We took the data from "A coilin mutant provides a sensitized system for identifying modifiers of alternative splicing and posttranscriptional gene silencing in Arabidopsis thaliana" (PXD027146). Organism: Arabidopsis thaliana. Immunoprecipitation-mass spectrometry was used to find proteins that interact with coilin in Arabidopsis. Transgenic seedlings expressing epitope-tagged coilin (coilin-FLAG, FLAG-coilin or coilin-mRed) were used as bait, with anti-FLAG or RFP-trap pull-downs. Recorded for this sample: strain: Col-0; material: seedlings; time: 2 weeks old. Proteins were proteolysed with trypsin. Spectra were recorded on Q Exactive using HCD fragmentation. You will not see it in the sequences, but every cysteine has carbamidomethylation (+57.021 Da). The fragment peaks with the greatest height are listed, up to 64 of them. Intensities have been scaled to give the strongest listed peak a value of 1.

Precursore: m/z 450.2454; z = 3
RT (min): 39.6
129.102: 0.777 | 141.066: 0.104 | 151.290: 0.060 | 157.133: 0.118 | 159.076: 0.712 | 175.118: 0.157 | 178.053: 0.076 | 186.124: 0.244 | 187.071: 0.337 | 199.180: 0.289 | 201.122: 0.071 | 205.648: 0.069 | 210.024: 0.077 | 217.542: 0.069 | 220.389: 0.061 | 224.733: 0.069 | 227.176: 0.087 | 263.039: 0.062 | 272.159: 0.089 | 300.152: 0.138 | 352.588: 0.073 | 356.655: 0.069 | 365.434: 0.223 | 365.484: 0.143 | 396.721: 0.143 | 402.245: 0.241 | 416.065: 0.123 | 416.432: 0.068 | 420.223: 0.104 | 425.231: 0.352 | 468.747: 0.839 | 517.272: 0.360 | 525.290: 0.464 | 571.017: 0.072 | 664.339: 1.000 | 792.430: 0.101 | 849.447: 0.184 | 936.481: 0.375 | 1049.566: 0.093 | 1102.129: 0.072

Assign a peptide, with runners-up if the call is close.
DAILSGKFDQVR (very high, 99%)

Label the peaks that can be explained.
y1 175.118, y3 402.245, y4 517.272, y5 664.339, y6 792.430, y6²⁺ 396.721, y7 849.447, y7²⁺ 425.231, y8 936.481, y8²⁺ 468.747, y9 1049.566, y9²⁺ 525.290, b2 187.071, b3 300.152, a2 159.076, a3 272.159, GK internal 186.124, IL-CO internal 199.180, LS internal 201.122, IL internal 227.176, SGKF internal 420.223

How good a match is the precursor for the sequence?
With a calculated m/z of 450.2455, the error comes to -0.2 ppm.

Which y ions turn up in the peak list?
y1, y3, y4, y5, y6, y7, y8 and y9.

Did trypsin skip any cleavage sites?
Missed sites: 1, after K7.